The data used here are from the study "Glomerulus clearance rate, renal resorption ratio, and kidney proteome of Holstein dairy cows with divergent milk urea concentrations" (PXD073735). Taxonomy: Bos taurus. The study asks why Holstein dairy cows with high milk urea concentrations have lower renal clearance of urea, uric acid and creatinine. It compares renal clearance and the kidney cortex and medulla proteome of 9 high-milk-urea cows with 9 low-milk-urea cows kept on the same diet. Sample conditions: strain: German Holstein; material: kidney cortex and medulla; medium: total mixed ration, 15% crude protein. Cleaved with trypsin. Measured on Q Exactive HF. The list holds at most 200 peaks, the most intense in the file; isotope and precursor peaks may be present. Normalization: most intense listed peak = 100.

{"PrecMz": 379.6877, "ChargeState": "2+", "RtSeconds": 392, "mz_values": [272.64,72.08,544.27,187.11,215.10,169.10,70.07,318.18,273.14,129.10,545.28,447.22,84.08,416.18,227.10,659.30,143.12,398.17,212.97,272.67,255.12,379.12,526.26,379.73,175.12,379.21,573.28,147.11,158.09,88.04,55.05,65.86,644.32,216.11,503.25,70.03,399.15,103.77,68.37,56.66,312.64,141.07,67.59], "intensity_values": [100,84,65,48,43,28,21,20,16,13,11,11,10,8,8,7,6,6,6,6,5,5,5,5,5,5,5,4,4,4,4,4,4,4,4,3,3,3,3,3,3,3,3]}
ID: VDPEGNK - 95%
Mods: none; Formula: C31H51N9O13; Precursor error: +0.3 ppm; Explained intensity: 80%; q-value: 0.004; Protein match: Glyoxalase domain-containing protein 4 (GLOD4, A0AAF6DM94); Species: Bos taurus; Neutral mass: 757.361 Da
Peak annotations: 70.07 is Imm-P, 72.08 is Imm-V, 84.08 is Imm-K-NH3, 88.04 is Imm-D, 129.10 is y1-H2O, 147.11 is y1, 187.11 is a2, 215.10 is b2, 216.11 is b2 isotope, 227.10 is int(PE), 272.64 is y5^2+, 273.14 is y5^2+ isotope, 318.18 is y3, 398.17 is int(PEGN), 399.15 is int(DPEG), 447.22 is y4, 526.26 is y5-H2O, 544.27 is y5, 545.28 is y5 isotope, 659.30 is y6